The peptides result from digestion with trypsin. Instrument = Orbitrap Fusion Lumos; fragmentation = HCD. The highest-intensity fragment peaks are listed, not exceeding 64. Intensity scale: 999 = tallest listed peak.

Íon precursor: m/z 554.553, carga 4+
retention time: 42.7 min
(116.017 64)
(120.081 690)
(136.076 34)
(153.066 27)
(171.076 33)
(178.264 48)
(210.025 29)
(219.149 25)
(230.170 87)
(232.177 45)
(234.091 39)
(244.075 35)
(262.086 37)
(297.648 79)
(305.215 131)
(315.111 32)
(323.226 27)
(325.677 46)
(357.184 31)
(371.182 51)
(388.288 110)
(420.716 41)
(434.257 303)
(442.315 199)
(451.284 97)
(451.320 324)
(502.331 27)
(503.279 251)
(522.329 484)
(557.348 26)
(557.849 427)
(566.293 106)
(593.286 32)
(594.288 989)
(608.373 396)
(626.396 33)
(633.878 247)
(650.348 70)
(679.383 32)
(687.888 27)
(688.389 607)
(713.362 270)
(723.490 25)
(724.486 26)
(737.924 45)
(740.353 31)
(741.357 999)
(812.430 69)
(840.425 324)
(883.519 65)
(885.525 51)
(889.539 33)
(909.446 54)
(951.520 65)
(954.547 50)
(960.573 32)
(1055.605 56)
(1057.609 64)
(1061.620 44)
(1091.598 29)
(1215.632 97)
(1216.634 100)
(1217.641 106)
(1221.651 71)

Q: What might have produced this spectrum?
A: [+304.2071]-EC[+57.0215]FVC[+57.0215]TAC[+57.0215]K[+304.2071]K[+304.2071]
Conf.: confident, 99%

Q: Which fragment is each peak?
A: 120.08 (imm. F), 234.09 (int(C[+57.0215]T-CO)), 244.08 (int(C[+57.0215]T-H2O)), 262.09 (int(C[+57.0215]T)), 305.22 (tag ion), 434.26 (b1), 442.32 (y2^2), 451.32 (y1), 522.33 (y3^2), 557.85 (y4^2), 566.29 (a2), 594.29 (b2), 608.37 (y5^2), 679.38 (y6-H2O^2), 688.39 (y6^2), 713.36 (a3), 737.92 (y7^2), 741.36 (b3), 812.43 (a4), 840.43 (b4)